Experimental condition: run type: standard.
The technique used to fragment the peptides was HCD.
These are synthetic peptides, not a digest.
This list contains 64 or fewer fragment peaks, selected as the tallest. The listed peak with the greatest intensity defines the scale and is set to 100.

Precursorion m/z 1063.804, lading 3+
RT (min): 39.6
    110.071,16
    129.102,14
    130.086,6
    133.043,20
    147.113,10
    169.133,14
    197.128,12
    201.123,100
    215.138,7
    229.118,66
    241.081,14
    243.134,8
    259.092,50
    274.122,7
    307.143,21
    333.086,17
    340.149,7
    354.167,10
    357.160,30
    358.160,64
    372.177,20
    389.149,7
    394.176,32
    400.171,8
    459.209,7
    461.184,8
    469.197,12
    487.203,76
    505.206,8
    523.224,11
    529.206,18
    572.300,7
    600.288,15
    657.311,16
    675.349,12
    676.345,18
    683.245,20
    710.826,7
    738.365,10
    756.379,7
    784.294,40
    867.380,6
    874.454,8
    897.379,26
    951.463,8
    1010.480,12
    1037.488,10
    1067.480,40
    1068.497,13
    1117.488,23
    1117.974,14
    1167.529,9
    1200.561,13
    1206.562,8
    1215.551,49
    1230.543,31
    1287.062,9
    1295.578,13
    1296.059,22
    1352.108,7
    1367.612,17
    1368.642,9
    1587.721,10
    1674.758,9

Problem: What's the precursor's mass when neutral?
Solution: 3188.390 Da. Working: subtract the proton mass 1.00728 from the m/z, then multiply by 3.

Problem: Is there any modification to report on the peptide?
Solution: Yes, list carbamidomethylation on C6, carbamidomethylation on C9, carbamidomethylation on C23 and carbamidomethylation on C26.

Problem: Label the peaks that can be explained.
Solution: y1 +K (147.113) | y2 +C(cam) (307.143) | y3 +S (394.176) | y4 +E (523.224) | y5 +C(cam) (683.245) | y6 +T (784.294) | y7 +L (897.379) | y8 +L (1010.480) | y9 +G (1067.480) | y10 +Y (1230.543) | y11 +H (1367.612) | y16++ (951.463) | y18++ +GD (1037.488) | y19++ +C(cam) (1117.488) | y21++ +PV (1215.551) | y22++ +C(cam) (1295.578) | y23++ +L (1352.108) | b2 +DL (229.118) | b3 +E (358.160) | b4 +E (487.203) | b5 +L (600.288) | y1-H2O (129.102) | y1-NH3 (130.086) | y4-H2O (505.206) | y21-H2O++ (1206.562) | y22-NH3++ (1287.062) | b3-H2O (340.149) | b4-H2O (469.197) | a2 (201.123) | a4 (459.209) | internal PV-CO (169.133) | internal PV (197.128) | internal LT (215.138) | internal EE-H2O (241.081) | internal LE (243.134) | internal EE (259.092) | internal LC(cam) (274.122) | internal C(cam)GD (333.086) | internal LEE-H2O (354.167) | internal C(cam)PV (357.160) | internal LEE (372.177) | internal C(cam)GDK (461.184) | internal PVC(cam)GD (529.206) | H immonium (110.071) | C(cam) immonium (133.043)

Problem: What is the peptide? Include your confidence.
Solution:
1. DLEELC(cam)PVC(cam)GDKVSGYHYGLLTC(cam)ESC(cam)K 0.99